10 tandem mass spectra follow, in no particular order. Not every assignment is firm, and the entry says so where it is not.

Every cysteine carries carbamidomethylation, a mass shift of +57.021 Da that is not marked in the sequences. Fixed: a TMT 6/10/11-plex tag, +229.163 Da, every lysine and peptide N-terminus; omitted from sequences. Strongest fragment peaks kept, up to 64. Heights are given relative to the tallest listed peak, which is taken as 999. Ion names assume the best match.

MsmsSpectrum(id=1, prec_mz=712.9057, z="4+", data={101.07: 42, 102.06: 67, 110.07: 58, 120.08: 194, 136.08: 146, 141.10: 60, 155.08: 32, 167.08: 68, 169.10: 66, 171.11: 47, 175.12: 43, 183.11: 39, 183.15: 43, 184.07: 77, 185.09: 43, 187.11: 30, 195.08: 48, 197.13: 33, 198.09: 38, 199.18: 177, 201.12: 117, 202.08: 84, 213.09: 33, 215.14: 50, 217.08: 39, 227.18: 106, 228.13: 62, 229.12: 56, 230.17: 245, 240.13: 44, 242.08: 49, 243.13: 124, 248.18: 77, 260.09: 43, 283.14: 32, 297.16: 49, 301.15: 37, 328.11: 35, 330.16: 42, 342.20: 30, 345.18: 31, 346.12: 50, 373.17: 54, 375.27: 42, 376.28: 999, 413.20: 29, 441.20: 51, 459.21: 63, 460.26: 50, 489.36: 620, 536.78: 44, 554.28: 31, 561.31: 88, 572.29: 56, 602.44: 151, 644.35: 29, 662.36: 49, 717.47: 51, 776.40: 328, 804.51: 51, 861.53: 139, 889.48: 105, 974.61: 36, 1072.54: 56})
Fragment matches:
mz,ion
102.06,imm. E
169.10,int(SV-H2O)
171.11,int(IG)
184.07,int(NS-H2O)
187.11,int(SV)
199.18,int(II-CO)
201.12,int(DI-CO)
202.08,int(NS)
215.14,int(IE-CO)
217.08,int(TD)
227.18,int(II)
228.13,int(NI)
229.12,int(DI)
230.17,tag ion
242.08,int(GSD-H2O)
243.13,int(IE)
260.09,int(GSD)
283.14,int(NSV-H2O)
301.15,int(NSV)
328.11,int(ETD-H2O)
330.16,int(TDI)
342.20,int(DII)
346.12,int(ETD)
373.17,int(IGSD)
376.28,y1
459.21,int(IETD)
460.26,b2
489.36,y2
561.31,b3
602.44,y3
644.35,b4-H2O
662.36,b4
717.47,y4
776.40,b5
804.51,y5
861.53,y6
889.48,b6
974.61,y7
1072.54,b8-H2O
Proposed sequence: TETTNINSVIIETDIIGSDLLK via the M+1 peak (firm, 99%)

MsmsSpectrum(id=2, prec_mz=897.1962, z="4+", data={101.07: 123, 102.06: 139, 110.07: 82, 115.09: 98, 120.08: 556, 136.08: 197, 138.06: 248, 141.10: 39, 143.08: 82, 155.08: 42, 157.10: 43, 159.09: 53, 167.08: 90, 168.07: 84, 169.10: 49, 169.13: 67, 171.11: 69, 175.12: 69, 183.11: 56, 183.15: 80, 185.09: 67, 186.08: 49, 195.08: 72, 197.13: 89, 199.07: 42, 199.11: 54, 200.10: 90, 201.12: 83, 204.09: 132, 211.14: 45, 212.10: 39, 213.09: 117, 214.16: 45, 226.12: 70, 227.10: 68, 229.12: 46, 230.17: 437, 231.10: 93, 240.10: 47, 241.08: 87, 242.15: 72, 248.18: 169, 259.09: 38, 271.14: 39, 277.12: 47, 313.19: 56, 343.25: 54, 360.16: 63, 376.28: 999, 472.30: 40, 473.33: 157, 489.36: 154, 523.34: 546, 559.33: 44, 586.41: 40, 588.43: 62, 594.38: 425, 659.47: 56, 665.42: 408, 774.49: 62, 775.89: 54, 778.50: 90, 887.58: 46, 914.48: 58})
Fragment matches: none made
Proposed sequence: no confident match

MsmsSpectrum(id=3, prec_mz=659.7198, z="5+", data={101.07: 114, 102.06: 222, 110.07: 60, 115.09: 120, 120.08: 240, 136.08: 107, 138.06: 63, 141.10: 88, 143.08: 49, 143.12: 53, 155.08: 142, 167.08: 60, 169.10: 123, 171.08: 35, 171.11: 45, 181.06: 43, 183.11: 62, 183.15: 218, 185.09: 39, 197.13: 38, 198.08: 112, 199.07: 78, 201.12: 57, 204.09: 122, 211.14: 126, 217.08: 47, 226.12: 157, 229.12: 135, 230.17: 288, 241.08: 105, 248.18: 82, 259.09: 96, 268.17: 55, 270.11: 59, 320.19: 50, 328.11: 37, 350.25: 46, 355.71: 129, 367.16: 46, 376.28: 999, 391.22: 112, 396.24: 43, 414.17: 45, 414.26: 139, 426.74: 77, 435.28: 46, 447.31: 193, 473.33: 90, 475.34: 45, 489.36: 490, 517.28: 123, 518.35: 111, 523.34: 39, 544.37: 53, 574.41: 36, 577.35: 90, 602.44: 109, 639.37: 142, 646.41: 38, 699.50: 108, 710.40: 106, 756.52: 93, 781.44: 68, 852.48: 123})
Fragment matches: none made
Proposed sequence: not identified

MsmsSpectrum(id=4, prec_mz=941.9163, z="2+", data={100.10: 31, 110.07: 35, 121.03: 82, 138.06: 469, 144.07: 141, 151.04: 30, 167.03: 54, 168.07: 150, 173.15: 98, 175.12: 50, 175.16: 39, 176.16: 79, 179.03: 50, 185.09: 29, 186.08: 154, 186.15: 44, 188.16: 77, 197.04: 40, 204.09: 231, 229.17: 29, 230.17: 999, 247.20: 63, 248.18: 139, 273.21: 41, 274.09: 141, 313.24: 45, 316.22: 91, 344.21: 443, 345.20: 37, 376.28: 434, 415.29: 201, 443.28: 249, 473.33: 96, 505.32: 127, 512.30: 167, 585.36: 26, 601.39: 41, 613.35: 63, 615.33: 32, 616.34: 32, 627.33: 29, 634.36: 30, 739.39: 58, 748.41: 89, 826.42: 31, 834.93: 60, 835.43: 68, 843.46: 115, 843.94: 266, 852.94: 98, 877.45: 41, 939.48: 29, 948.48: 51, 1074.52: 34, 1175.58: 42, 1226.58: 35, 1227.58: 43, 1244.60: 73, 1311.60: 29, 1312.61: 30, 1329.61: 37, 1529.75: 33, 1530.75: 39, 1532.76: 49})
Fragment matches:
mz,ion
230.17,tag ion
316.22,a1
344.21,b1
376.28,y1
415.29,a2
443.28,b2
505.32,y2
512.30,b3-H3PO4
613.35,b4-H3PO4
616.34,y3-H2O
634.36,y3
748.41,y4
877.45,y5
948.48,y6
1074.52,y8-H3PO4
1175.58,y9-H3PO4
Proposed sequence: NVS[Phospho]TGS[Phospho]AENEEK (good, 95%)

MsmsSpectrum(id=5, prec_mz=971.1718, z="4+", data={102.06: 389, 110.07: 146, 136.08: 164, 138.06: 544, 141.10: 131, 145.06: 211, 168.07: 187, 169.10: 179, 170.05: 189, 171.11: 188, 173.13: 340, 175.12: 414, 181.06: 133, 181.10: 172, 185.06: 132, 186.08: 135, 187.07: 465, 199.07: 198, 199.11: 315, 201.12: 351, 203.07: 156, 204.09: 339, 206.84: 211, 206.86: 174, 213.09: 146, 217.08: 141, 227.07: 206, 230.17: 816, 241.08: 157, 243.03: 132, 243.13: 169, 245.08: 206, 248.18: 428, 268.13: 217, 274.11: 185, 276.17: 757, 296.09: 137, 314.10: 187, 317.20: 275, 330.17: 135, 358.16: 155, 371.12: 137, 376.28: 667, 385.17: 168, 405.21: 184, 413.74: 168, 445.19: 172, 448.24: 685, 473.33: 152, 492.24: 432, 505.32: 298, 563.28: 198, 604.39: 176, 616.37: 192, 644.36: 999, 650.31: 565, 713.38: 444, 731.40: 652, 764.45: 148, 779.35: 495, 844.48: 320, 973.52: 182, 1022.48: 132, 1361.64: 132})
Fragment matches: none made
Proposed sequence: none found

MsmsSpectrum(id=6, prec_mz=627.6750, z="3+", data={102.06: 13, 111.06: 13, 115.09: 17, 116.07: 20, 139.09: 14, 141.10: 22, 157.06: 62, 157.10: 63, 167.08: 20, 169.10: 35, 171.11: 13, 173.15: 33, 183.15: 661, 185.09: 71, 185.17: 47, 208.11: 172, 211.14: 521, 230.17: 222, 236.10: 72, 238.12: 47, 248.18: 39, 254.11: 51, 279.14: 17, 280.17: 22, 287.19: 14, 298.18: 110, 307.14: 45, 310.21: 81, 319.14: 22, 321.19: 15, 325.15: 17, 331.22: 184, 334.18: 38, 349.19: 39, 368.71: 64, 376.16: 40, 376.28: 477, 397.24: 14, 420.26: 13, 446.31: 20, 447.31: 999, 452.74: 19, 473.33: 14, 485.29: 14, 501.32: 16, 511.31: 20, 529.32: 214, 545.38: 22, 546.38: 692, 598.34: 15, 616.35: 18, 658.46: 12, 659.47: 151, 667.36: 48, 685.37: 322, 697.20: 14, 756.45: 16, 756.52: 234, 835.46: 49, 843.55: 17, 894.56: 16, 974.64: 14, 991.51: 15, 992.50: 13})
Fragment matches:
mz,ion
141.10,int(PA-CO)
157.10,int(SP-CO)
167.08,int(SP-H2O)
169.10,int(PA)
171.11,int(VA)
183.15,int(PL-CO)
185.09,int(SP)
211.14,int(PL)
230.17,tag ion
280.17,int(SPL-H2O)
298.18,int(SPL)
310.21,int(PLV)
331.22,b1
376.28,y1
397.24,int(SPLV)
447.31,y2
511.31,b3-H2O
529.32,b3
546.38,y3
598.34,b4-H2O
616.35,b4
659.47,y4
685.37,b5-H3PO4
756.52,y5
843.55,y6
Proposed sequence: TPTSS[Phospho]PASSPLVAK (good, 90%); else TPTSSPAS[Phospho]SPLVAK (speculative, 5%)

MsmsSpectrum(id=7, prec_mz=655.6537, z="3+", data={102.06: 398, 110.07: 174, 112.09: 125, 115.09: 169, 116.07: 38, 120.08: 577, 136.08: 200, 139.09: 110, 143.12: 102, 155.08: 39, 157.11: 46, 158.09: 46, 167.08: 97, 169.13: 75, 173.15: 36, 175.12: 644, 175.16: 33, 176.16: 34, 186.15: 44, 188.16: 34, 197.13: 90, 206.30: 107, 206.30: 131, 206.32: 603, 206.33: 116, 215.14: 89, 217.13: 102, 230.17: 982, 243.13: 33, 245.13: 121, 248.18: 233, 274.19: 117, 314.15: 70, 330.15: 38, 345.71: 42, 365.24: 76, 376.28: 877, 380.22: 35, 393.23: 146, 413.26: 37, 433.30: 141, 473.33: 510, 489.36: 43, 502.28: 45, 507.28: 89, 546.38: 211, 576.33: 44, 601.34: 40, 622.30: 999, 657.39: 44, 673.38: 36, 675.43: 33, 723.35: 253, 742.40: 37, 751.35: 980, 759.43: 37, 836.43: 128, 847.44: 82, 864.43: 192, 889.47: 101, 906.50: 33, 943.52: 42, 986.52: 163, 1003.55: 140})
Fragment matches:
mz,ion
102.06,imm. E
112.09,imm. R-NH3
120.08,imm. F
136.08,imm. Y
157.11,y1-H2O
158.09,y1-NH3
175.12,y1
230.17,tag ion
274.19,y2
345.71,y5²⁺
365.24,a1
380.22,y6-H3PO4²⁺
393.23,b1
413.26,y3-NH3
502.28,y8-H3PO4²⁺
507.28,b3
576.33,y4-NH3
622.30,b4
673.38,y5-NH3
723.35,a5
751.35,b5
759.43,y6-H3PO4
836.43,a6
864.43,b6
906.50,y7-H3PO4
1003.55,y8-H3PO4
Proposed sequence: YGGDEIPFS[Phospho]PYRVR (firm, 99%)

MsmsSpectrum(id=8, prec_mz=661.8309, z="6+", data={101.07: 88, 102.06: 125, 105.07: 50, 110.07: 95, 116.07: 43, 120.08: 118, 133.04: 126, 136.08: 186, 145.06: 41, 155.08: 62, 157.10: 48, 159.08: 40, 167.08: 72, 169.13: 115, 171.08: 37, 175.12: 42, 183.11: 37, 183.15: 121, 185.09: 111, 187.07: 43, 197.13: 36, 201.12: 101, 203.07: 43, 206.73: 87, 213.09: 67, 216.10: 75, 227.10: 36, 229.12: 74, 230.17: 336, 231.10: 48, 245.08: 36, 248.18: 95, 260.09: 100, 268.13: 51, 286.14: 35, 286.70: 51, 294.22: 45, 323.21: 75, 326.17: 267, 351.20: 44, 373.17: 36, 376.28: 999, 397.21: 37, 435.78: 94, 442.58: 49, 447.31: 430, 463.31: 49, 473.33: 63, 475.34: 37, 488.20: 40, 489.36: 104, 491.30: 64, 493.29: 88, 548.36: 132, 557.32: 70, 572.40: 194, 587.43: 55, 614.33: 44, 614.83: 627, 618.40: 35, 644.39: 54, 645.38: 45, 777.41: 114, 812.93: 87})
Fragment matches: none made
Proposed sequence: none found

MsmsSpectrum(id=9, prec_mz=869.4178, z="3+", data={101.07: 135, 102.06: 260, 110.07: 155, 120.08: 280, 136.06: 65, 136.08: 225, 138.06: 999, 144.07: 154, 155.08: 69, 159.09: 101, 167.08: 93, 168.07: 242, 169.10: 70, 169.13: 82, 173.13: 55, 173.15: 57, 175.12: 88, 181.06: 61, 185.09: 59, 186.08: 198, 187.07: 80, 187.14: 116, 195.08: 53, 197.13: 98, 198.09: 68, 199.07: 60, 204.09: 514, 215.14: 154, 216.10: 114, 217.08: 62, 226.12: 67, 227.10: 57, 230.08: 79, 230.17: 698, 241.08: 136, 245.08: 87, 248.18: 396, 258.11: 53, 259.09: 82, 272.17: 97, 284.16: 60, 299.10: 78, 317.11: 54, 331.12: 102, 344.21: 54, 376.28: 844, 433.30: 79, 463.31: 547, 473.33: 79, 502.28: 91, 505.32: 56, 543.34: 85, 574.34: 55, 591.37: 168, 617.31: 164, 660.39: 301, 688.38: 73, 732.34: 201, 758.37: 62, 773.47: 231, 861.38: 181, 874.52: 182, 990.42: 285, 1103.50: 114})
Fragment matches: none made
Proposed sequence: no reliable match

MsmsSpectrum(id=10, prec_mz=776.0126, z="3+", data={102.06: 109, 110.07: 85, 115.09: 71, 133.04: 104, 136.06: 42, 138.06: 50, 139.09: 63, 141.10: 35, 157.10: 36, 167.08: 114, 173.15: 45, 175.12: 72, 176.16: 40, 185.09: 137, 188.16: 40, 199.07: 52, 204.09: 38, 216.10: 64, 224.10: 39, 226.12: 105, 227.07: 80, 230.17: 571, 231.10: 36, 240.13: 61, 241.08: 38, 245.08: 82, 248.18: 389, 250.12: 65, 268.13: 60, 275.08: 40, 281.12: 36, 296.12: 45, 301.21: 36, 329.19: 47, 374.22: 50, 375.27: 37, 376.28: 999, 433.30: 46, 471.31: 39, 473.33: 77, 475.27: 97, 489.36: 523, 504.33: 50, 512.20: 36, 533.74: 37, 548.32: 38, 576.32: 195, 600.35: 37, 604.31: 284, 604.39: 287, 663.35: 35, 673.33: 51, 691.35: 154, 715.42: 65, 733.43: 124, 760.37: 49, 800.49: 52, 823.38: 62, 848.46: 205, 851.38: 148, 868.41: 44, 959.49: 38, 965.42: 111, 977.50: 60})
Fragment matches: none made
Proposed sequence: no peptide assigned

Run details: Sample origin: Homo sapiens. The instrument used was Q Exactive.